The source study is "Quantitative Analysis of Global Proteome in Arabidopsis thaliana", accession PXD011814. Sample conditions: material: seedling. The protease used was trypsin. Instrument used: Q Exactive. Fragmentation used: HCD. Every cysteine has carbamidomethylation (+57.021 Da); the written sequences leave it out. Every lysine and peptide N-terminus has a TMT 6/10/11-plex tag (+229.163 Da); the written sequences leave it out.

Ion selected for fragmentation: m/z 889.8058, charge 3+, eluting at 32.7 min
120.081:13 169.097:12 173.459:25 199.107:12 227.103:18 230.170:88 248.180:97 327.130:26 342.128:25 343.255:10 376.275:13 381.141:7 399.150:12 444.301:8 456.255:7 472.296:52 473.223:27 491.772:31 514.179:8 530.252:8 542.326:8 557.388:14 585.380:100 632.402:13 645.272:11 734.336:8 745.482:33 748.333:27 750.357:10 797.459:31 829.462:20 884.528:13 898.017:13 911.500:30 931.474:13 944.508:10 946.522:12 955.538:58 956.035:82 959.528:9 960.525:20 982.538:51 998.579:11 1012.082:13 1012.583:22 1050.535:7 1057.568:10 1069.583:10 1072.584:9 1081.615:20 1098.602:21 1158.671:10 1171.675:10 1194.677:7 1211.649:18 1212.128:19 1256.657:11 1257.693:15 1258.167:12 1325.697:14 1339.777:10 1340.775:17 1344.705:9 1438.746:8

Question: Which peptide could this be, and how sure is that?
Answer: LEIPDNAVLENKDIN[Deamidated]GPEDL (98%)

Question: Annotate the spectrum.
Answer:
473.223  y4+
530.252  y5+
645.272  y6+
1344.705  y10+
343.255  b1+
472.296  b2+
585.380  b3+
797.459  b5+
911.500  b6+
982.538  b7+
1081.615  b8+
1194.677  b9+
898.017  b12++
955.538  b13++
1012.082  b14++
1069.583  b15++
946.522  b13-H2O++
444.301  a2+
557.388  a3+
327.130  internal PDN
342.128  internal PED
399.150  internal N[Deamidated]GPE
230.170  whole tag
956.035  b13++ isotope
1012.583  b14++ isotope

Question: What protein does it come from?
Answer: UTP--glucose-1-phosphate uridylyltransferase 1 (UGP1, P57751), residues 451 to 470 (other genes whose proteins hold it: 2).

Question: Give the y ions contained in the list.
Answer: y4, y5, y6 and y10.